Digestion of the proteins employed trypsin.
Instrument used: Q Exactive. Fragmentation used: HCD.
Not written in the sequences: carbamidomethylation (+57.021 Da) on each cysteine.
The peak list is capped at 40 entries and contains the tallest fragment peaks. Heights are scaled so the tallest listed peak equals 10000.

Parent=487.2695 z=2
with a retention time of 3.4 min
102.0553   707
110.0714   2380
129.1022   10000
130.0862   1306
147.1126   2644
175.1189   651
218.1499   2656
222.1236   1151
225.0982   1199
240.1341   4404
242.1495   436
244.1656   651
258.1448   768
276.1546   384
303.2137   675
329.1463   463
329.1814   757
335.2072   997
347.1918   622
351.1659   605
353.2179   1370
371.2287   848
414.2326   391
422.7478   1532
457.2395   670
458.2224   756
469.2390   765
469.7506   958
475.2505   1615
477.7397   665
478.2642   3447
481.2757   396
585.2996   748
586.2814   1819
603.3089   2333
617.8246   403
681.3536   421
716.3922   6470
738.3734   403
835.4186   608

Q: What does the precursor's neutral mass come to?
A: The calculation (m/z − 1.00728) × 2 returns 972.524 Da.

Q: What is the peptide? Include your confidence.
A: EKLQQEAK
Estimated confidence: 99%
Lower-ranked matches: n/a

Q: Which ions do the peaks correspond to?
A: 102.0553 a1, 129.1022 y1-H2O, 130.0862 y1-NH3, 147.1126 y1, 218.1499 y2, 240.1341 b2-H2O, 242.1495 internal-LQ, 258.1448 b2, 329.1463 internal-QEA, 329.1814 y3-H2O, 347.1918 y3, 353.2179 b3-H2O, 371.2287 b3, 414.2326 y7-NH3^2+, 422.7478 y7^2+, 457.2395 y4-H2O, 458.2224 y4-NH3, 475.2505 y4, 478.2642 parent-H2O^2+, 481.2757 b4-H2O, 585.2996 y5-H2O, 586.2814 y5-NH3, 603.3089 y5, 716.3922 y6, 738.3734 b6-H2O

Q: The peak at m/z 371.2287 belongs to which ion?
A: m/z 371.2287 is identified as b3, representing the first 3 residues (EKL), charge 1+.

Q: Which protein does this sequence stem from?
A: Plectin (PLEC, Q15149), residues 2597 to 2604.

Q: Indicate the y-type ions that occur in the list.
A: y1, y2, y3, y4, y5, y6 and y7.